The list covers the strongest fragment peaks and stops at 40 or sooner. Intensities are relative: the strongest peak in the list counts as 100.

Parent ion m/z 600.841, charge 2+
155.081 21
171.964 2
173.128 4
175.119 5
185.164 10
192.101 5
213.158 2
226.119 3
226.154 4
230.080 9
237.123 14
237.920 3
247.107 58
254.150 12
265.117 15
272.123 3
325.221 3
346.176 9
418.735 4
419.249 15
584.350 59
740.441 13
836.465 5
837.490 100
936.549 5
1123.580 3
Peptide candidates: none found

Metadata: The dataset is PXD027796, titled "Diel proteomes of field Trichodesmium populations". The sample: organism: Trichodesmium; material: colonies of mixed morphology; setting: open ocean surface, subtropical Atlantic; extract: SDS protein extract, tryptic digest. The digestion used trypsin. MS instrument: Q Exactive HF.